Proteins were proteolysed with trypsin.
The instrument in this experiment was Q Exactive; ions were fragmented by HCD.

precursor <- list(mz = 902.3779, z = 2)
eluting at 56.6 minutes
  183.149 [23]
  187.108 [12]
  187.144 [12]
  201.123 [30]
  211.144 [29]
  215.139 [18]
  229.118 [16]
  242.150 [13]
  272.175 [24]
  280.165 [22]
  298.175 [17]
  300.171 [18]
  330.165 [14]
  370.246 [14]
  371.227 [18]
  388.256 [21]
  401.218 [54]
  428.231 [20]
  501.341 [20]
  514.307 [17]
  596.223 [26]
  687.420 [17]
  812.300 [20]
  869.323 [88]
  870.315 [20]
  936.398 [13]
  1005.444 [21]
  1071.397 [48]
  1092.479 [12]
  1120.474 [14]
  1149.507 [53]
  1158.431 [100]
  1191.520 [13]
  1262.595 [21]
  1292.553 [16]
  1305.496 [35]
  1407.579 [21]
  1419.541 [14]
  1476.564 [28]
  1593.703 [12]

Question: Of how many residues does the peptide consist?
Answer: Residue count: 15.

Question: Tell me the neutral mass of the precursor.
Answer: Computed: 1802.741 Da. Method: (m/z − 1.00728) × 2.

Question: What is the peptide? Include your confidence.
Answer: LDVGNFSW[+15.9949]GSEC[+57.0215]C[+57.0215]TR 90%

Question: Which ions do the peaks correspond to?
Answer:
201.123: a2
229.118: b2
596.223: y4
812.300: y6
869.323: y7
1071.397: y8
1158.431: y9
1305.496: y10
1419.541: y11
1476.564: y12

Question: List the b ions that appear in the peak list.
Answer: b2.

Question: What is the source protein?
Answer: Small ribosomal subunit protein eS8 (RPS8, P62241), residues 60 to 74.

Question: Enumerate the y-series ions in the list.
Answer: y4, y6, y7, y8, y9, y10, y11 and y12.